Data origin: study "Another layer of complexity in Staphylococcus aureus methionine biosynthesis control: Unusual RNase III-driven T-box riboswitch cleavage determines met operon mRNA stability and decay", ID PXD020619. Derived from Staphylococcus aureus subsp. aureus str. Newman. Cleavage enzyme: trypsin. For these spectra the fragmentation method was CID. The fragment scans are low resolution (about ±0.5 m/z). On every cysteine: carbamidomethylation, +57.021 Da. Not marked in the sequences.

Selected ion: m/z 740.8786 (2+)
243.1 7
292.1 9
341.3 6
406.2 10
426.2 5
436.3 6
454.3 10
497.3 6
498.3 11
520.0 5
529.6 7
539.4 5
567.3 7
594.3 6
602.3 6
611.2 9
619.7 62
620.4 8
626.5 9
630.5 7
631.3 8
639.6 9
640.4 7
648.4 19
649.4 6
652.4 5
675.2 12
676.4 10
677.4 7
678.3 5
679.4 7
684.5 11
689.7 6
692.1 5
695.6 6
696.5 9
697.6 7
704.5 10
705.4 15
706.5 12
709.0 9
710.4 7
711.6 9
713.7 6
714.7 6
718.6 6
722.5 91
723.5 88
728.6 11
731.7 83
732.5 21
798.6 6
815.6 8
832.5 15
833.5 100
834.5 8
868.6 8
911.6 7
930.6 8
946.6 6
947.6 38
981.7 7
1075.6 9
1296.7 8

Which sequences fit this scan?
LEYQNPGGSVK(+8.01)DR(+10.01)
Confidence: secure, 99%
Other possibilities: none found

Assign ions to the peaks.
243.1 → b2
406.2 → b3
436.3 → y3
619.7 → y11^2
620.4 → a5
630.5 → b5-18
631.3 → b5-17
648.4 → b5
649.4 → b5 iso1
679.4 → y6
684.5 → y12^2
718.6 → y7-18
731.7 → p-18^2
815.6 → y8-18
833.5 → y8
834.5 → y8 iso1
930.6 → y9-17
946.6 → b9
947.6 → y9
1075.6 → y10
1296.7 → b12

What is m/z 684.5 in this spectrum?
The identity of the m/z 684.5 peak is y12^2: the last 12 residues (EYQNPGGSVKDR), charge 2+.